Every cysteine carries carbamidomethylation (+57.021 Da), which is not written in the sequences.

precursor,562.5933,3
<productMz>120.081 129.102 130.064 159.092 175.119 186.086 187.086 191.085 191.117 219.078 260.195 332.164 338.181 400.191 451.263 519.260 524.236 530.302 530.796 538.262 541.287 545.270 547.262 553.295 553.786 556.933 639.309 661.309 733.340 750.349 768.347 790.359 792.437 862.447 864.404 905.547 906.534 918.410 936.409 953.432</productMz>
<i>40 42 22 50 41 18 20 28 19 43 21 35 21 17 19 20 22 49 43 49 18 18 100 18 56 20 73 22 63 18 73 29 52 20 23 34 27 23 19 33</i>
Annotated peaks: 120.081 immonium F | 159.092 immonium W | 175.119 y1 | 186.086 GQ internal | 400.191 b3 | 524.236 b8^2 | 538.262 y4 | 547.262 b4 | 639.309 y5 | 733.340 b5 | 750.349 y6-H2O | 768.347 y6 | 790.359 b6 | 918.410 b7 | 936.409 y8-NH3 | 953.432 y8
Candidate: RDQFWGQETSFER
How sure: 0.99
Mods: none
Monoisotopic mass: 1684.7594 Da
Error: -0.8 ppm
Share of listed intensity explained: 49%
Order not fixed by the main ion series: R1-Q3, S10-E12

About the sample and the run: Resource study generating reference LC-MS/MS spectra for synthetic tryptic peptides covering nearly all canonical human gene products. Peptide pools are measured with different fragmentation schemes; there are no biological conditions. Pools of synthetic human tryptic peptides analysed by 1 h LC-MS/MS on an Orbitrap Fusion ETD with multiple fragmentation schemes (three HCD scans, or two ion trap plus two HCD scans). Sample details: run type: standard. Fragmentation technique: HCD. No biological sample was used; the peptides were synthesised.